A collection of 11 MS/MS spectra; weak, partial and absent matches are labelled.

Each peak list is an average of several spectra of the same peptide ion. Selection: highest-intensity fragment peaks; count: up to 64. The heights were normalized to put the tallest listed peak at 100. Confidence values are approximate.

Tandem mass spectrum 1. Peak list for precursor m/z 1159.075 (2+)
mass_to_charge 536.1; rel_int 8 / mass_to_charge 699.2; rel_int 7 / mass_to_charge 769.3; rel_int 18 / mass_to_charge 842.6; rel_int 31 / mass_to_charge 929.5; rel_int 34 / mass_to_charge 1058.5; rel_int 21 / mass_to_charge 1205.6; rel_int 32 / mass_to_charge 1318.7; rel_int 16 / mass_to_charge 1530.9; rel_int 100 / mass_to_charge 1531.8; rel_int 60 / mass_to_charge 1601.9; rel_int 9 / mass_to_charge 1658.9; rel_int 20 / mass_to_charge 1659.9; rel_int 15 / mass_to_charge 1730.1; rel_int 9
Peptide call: SANGNGSAGAPDIFESPAVVSLTR [fairly high]
Share of listed intensity explained: 98%
Bonds covered: 9 of 23
Labelled peaks:
  699.2 b9-17
  769.3 b10-18
  842.6 y8
  929.5 y9
  1058.5 y10
  1205.6 y11
  1318.7 y12
  1530.9 y14
  1531.8 y14 M+1
  1601.9 y15
  1658.9 y16
  1659.9 y16 M+1
  1730.1 y17

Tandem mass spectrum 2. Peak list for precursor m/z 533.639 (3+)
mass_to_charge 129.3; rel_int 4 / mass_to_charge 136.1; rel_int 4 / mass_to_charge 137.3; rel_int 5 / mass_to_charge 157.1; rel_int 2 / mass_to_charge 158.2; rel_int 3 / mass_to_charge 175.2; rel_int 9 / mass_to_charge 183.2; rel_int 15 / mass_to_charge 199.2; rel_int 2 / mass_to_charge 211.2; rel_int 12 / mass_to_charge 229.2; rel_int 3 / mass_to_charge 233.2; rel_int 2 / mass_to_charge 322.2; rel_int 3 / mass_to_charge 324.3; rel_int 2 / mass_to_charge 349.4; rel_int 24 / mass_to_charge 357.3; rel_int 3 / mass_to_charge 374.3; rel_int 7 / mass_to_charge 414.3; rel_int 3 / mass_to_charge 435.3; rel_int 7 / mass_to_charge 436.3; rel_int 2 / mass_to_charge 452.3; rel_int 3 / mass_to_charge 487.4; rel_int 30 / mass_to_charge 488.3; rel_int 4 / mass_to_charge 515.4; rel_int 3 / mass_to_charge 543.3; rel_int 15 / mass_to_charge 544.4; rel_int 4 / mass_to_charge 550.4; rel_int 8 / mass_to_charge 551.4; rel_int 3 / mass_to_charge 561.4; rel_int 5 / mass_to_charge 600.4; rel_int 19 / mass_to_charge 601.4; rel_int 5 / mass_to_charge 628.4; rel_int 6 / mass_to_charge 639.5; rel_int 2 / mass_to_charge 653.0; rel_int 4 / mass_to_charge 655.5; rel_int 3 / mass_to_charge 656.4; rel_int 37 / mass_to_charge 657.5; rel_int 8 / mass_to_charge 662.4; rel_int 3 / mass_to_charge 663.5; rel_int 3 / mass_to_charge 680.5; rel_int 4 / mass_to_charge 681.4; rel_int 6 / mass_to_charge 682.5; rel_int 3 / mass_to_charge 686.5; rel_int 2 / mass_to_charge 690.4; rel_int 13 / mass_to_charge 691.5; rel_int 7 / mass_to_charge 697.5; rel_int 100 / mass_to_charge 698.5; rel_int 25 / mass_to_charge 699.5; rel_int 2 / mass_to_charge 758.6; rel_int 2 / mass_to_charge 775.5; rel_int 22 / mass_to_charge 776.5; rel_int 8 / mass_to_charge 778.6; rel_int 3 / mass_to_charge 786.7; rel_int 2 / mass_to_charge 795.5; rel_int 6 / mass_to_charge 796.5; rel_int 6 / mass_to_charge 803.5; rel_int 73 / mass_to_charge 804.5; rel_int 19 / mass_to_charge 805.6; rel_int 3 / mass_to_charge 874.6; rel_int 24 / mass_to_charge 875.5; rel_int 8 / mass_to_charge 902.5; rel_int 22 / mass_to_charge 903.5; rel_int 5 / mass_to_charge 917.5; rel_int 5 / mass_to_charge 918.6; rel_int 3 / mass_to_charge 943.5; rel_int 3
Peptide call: RQEELFVPLIQAR [high]
Share of listed intensity explained: 71%
Bonds covered: 9 of 12
Labelled peaks:
  158.2 y1-17
  175.2 y1
  229.2 y2-17
  349.4 y6^2
  357.3 y3-17
  374.3 y3
  414.3 b3
  487.4 y4
  488.3 y4 M+1
  543.3 b4
  544.4 b4 M+1
  600.4 y5
  601.4 y5 M+1
  656.4 b5
  657.5 b5 M+1
  697.5 y6
  698.5 y6 M+1
  775.5 a6
  803.5 b6
  804.5 b6 M+1
  874.6 a7
  902.5 b7
  903.5 b7 M+1

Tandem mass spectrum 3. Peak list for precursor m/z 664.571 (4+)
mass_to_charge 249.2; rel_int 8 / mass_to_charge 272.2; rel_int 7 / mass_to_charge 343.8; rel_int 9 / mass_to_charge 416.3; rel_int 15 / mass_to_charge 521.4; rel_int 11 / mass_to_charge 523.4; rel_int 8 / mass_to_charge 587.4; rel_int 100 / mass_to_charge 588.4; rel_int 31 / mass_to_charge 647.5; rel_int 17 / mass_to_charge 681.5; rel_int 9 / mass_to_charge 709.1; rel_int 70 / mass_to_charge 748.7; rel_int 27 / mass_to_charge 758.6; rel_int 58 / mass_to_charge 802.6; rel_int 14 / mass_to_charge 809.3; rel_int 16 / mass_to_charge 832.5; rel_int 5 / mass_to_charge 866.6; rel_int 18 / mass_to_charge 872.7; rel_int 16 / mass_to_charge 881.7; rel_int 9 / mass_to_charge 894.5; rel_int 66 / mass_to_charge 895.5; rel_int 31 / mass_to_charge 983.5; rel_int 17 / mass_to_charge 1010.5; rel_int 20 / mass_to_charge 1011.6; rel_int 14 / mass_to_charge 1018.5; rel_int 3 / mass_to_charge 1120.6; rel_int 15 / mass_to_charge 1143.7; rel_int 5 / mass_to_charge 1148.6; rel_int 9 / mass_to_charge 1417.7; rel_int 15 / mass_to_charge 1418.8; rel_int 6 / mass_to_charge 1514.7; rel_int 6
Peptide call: RPM(+15.99)DAPPIFTPPATHNSETYGSPR [fairly high]
Share of listed intensity explained: 71%
Bonds covered: 8 of 23
Labelled peaks:
  272.2 y2
  416.3 y4
  521.4 b9^2
  587.4 b5
  588.4 b5 M+1
  709.1 y13^2
  748.7 y14-18^2
  809.3 y7
  866.6 a8
  872.7 y16-18^2
  881.7 y16^2
  894.5 b8
  895.5 b8 M+1
  1010.5 y9
  1011.6 y9 M+1
  1120.6 b20^2

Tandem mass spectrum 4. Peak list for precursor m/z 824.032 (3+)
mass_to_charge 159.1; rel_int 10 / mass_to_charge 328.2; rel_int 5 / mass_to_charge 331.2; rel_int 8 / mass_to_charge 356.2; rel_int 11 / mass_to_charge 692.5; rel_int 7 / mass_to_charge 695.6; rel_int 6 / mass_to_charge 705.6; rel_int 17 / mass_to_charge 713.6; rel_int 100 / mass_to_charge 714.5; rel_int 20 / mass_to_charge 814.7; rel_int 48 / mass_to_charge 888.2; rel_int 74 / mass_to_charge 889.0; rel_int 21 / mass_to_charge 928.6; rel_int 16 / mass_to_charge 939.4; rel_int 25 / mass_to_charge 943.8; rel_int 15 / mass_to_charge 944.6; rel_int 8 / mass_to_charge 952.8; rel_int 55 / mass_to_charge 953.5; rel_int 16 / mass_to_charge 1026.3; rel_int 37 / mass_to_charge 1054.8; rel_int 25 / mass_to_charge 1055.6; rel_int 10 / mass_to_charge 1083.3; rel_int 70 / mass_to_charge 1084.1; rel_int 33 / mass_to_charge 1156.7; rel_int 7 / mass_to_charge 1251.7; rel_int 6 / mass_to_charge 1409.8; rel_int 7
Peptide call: SAM(+15.99)GGFEFMAPPTSDYYDGVRR [fairly high]
Share of listed intensity explained: 74%
Bonds covered: 10 of 21
Labelled peaks:
  159.1 b2
  331.2 y2
  705.6 b14-18^2
  713.6 y12^2
  814.7 y14^2
  888.2 y15^2
  928.6 y7
  943.8 y16-18^2
  952.8 y16^2
  1026.3 y17^2
  1054.8 y18^2
  1083.3 y19^2
  1156.7 y20^2
  1409.8 b14-18

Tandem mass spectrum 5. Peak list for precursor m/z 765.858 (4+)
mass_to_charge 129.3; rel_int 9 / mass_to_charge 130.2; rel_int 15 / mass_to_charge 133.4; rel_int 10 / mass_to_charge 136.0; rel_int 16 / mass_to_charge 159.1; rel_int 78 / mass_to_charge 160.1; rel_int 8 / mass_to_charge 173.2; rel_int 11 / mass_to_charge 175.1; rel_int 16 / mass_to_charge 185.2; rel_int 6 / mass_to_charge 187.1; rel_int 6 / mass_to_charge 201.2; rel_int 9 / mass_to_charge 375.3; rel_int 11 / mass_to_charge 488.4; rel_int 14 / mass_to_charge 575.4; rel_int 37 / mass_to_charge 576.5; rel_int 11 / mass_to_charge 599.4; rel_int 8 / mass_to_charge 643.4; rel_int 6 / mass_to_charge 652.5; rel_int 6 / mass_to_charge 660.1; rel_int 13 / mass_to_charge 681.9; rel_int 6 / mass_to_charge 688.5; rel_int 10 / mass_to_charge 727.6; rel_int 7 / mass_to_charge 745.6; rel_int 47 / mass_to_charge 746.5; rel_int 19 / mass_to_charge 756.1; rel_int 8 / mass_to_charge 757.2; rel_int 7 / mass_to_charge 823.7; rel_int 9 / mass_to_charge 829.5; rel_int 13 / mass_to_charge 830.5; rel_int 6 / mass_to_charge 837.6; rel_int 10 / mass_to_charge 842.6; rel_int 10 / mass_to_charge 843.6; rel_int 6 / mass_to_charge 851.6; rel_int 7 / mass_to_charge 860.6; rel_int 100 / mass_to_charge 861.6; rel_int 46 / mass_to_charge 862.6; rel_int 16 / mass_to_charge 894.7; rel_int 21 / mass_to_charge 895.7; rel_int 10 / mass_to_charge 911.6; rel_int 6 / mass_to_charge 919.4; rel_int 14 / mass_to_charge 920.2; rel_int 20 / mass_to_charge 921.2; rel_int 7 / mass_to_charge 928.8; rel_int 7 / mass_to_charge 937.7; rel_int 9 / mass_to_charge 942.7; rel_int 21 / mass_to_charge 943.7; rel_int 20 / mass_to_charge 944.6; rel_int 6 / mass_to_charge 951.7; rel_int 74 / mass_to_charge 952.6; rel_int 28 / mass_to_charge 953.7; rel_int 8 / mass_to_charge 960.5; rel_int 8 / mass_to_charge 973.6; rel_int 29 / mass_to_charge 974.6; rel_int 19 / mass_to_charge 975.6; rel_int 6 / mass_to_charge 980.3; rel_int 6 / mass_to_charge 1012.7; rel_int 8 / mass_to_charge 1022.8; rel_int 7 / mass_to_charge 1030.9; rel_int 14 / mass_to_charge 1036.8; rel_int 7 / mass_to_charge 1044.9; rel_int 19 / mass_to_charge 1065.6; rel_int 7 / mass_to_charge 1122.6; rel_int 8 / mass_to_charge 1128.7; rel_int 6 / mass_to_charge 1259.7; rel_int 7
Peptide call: SLM(+15.99)HNTEIWMHGGYNNWIDGLSIAER [high]
Share of listed intensity explained: 65%
Bonds covered: 17 of 25
Labelled peaks:
  159.1 imm W
  173.2 a2
  175.1 y1
  201.2 b2
  375.3 y3
  488.4 y4
  575.4 y5
  576.5 y5 M+1
  599.4 b5
  688.5 y6
  745.6 y7
  746.5 y7 M+1
  756.1 b13^2
  837.6 b14^2
  842.6 y8-18
  860.6 y8
  861.6 y8 M+1
  894.7 b15^2
  920.2 b24^3
  942.7 b16-18^2 or b8
  951.7 b16^2
  973.6 y9
  974.6 y9 M+1
  1044.9 b17^2
  1128.7 b9
  1259.7 b10

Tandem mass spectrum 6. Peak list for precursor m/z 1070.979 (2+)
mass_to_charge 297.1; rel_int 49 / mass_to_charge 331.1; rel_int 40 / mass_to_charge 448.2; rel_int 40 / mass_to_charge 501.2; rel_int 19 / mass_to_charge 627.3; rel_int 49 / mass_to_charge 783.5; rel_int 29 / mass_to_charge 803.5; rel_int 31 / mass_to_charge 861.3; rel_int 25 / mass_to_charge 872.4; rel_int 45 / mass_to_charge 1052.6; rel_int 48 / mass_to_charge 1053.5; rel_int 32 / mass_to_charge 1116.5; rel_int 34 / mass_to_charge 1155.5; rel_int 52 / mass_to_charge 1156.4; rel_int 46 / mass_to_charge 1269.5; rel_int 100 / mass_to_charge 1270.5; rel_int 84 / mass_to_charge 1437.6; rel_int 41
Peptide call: TYWGFSHFENPAQGAVGSW [fairly high]
Share of listed intensity explained: 75%
Bonds covered: 5 of 18
Labelled peaks:
  331.1 y3-18
  448.2 y4
  501.2 y5-18
  627.3 a5
  783.5 b13^2
  861.3 b7-18
  872.4 y9
  1155.5 b9
  1156.4 b9 M+1
  1269.5 b10
  1270.5 b10 M+1
  1437.6 b12

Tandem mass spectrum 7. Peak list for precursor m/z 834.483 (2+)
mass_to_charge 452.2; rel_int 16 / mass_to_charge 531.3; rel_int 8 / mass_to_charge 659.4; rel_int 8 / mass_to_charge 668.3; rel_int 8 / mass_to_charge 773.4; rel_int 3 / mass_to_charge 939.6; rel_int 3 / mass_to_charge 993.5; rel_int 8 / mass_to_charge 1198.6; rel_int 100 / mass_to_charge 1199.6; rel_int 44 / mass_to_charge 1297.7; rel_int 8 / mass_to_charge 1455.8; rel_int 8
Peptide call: VLGTVPDDVLQLASLK [fairly high]
Share of listed intensity explained: 90%
Bonds covered: 5 of 15
Labelled peaks:
  452.2 b5-18
  531.3 y5
  659.4 y6
  1198.6 y11
  1199.6 y11 M+1
  1297.7 y12
  1455.8 y14

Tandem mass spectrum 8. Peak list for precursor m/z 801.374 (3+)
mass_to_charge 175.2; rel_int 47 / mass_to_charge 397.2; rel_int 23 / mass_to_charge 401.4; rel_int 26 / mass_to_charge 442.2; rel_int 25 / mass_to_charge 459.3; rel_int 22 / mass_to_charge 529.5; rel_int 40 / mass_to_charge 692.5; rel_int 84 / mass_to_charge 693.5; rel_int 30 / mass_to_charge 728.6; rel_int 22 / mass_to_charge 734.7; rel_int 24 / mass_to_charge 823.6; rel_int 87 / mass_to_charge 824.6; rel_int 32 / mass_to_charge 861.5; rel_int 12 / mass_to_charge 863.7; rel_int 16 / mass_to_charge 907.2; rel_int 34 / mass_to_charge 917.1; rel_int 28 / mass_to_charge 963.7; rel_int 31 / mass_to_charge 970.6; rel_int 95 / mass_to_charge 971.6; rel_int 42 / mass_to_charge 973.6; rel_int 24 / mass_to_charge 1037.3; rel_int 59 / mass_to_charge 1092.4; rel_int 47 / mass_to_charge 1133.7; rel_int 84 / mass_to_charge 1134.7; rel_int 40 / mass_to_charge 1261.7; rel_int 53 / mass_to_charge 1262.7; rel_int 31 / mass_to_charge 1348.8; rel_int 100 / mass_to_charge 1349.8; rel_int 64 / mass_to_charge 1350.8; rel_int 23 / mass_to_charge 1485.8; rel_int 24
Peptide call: SNQELSEEHSQYFMYQILR [high]
Share of listed intensity explained: 85%
Bonds covered: 12 of 18
Labelled peaks:
  175.2 y1
  401.4 y3
  442.2 b4-17
  459.3 b4
  529.5 y4
  692.5 y5
  693.5 y5 M+1
  728.6 y17-18^3
  734.7 y17^3 or y11-18^2
  823.6 y6
  824.6 y6 M+1
  863.7 y13-18^2
  963.7 y15-18^2
  970.6 y7
  971.6 y7 M+1
  1037.3 y16^2
  1133.7 y8
  1134.7 y8 M+1
  1261.7 y9
  1262.7 y9 M+1
  1348.8 y10
  1349.8 y10 M+1
  1485.8 y11

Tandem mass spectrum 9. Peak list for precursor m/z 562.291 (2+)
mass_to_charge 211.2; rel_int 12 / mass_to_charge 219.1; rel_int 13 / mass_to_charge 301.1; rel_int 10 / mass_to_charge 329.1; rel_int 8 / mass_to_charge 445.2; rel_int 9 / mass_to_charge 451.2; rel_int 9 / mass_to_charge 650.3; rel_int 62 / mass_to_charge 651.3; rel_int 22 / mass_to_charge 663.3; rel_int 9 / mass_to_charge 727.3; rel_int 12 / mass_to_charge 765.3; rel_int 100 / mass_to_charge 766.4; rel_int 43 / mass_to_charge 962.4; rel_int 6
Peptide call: SSLADTVQFR [low]
Labelled peaks:
  650.3 y5
  651.3 y5 M+1
  765.3 y6
  766.4 y6 M+1

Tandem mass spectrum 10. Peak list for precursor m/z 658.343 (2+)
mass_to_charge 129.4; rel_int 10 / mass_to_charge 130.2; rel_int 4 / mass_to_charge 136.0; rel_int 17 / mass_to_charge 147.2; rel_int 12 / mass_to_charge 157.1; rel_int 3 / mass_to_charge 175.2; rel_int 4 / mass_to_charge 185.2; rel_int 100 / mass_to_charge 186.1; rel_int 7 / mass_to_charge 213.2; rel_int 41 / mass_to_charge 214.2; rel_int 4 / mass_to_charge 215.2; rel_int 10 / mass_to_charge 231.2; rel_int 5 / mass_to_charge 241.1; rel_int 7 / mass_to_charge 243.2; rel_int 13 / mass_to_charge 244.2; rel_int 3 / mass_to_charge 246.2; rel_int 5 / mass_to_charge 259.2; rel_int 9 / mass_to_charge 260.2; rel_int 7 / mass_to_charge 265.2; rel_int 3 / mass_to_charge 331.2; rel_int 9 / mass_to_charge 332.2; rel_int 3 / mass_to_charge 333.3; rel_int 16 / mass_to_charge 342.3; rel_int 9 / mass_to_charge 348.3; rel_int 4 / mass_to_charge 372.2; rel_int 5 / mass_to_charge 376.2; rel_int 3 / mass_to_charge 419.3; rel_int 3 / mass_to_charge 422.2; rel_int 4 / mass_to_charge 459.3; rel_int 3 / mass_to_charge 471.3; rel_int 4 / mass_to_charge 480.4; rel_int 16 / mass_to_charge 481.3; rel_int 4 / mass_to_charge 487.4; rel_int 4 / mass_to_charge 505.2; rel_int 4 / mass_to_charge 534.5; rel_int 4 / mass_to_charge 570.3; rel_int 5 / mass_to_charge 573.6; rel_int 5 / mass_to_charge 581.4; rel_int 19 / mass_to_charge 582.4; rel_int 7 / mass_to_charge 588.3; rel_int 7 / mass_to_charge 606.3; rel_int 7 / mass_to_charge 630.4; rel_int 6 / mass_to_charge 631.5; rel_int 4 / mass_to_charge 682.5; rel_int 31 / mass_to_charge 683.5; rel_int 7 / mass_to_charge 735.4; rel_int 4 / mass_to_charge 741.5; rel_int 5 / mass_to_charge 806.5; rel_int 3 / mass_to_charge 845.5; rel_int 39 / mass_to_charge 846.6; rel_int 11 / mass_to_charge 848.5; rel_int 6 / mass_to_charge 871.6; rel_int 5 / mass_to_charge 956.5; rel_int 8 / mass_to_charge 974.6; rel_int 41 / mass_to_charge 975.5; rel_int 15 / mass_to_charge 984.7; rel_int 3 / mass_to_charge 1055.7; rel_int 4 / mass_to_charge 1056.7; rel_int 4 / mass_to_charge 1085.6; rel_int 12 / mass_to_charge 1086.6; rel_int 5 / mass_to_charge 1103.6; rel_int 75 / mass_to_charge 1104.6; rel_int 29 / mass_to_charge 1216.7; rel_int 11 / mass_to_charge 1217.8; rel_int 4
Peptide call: VLEEYTTFSVK [high]
Share of listed intensity explained: 72%
Bonds covered: 10 of 10
Labelled peaks:
  136.0 imm Y
  147.2 y1
  185.2 a2
  213.2 b2
  246.2 y2
  333.3 y3
  342.3 b3
  471.3 b4
  480.4 y4
  481.3 y4 M+1
  581.4 y5
  582.4 y5 M+1
  682.5 y6
  683.5 y6 M+1
  735.4 b6
  845.5 y7
  846.6 y7 M+1
  956.5 y8-18
  974.6 y8
  975.5 y8 M+1
  1085.6 y9-18
  1103.6 y9
  1104.6 y9 M+1
  1216.7 y10
  1217.8 y10 M+1

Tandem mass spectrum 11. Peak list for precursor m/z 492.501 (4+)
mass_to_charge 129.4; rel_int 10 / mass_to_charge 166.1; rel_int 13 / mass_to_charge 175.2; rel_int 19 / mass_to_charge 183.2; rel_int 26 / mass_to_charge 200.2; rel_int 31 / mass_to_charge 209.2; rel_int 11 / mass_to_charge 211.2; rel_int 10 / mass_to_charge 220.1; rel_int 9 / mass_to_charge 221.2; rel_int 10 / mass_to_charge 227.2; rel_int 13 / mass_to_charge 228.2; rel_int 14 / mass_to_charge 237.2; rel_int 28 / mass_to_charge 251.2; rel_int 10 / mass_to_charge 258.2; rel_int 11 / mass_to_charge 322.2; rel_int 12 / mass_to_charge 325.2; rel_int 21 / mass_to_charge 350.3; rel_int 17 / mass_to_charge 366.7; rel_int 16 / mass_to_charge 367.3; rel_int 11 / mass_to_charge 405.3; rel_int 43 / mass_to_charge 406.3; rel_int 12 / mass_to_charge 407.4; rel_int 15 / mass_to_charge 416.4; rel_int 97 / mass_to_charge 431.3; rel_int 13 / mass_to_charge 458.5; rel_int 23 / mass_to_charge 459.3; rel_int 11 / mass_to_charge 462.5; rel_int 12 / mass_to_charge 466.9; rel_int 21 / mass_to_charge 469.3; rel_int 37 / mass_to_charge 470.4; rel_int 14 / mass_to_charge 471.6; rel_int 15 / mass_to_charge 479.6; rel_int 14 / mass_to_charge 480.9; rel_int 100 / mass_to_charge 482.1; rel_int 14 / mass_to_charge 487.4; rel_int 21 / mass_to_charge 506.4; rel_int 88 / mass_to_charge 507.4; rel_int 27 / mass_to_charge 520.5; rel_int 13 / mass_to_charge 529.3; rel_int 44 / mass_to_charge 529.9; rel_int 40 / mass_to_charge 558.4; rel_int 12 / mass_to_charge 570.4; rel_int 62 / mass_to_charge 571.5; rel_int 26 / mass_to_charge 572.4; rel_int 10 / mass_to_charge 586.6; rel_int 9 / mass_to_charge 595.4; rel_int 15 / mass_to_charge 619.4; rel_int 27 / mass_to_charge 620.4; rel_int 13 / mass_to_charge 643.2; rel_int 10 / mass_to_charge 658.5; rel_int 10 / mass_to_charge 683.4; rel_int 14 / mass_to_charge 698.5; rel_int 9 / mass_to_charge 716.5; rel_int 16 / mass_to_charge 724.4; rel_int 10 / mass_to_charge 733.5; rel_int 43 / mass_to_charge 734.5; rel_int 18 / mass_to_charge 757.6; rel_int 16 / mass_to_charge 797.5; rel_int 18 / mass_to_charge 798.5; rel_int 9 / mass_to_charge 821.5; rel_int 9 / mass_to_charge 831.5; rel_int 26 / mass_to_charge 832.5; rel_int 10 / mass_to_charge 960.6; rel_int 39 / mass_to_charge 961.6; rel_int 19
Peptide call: VHLHAGTDEPLNITFM(+15.99)R [high]
Share of listed intensity explained: 48%
Bonds covered: 14 of 16
Labelled peaks:
  175.2 y1
  209.2 a2
  237.2 b2
  322.2 y2
  350.3 b3
  416.4 b8^2
  469.3 y3
  470.4 y3 M+1
  480.9 b9^2
  487.4 b4
  520.5 b10-18^2
  529.3 b10^2
  558.4 b5
  570.4 y4
  571.5 y4 M+1
  643.2 b12^2
  683.4 y5
  698.5 b7-18
  716.5 b7
  797.5 y6
  798.5 y6 M+1
  831.5 b8
  832.5 b8 M+1
  960.6 b9
  961.6 b9 M+1

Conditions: Species of origin: Zea mays. Dissociation method: HCD. Low-resolution MS/MS; allow 0.5 m/z on fragment masses.